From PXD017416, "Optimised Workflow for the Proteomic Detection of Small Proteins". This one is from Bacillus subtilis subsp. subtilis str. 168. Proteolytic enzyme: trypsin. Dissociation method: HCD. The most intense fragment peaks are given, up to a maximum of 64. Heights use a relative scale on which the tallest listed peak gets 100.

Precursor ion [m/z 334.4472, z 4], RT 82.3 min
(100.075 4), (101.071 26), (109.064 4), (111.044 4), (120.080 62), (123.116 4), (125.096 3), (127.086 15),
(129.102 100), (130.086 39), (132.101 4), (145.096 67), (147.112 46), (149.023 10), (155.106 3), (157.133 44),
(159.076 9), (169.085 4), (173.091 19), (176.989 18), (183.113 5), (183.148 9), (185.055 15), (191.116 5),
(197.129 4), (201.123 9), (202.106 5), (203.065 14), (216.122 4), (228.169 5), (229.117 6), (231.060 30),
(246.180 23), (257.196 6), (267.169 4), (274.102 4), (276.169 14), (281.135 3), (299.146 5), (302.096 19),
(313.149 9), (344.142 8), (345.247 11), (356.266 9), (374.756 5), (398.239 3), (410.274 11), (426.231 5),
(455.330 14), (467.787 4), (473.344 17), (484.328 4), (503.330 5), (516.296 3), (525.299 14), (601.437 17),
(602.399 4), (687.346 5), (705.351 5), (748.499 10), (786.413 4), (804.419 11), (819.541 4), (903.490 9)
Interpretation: TALDDAFKKVVK (99%)
Elemental formula: C61H103N15O18
Backbone bonds with an ion: 10 of 11
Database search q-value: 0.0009
Source protein: Trigger factor (tig, P80698)
Explained peaks:
120.080,imm(F)
129.102,y1-H2O
130.086,y1-NH3
145.096,a2
147.112,y1
173.091,b2
201.123,internal-LD-CO
203.065,internal-DD-CO
228.169,y2-H2O
229.117,internal-LD
231.060,internal-DD
246.180,y2
257.196,internal-KK
276.169,internal-FK
302.096,internal-DDA
344.142,internal-LDD
345.247,y3
356.266,internal-KKV
374.756,y6++
410.274,y7++
455.330,y4-H2O
467.787,y8++
473.344,y4
503.330,internal-FKKV
516.296,y9-H2O++
525.299,y9++
601.437,y5
748.499,y6
819.541,y7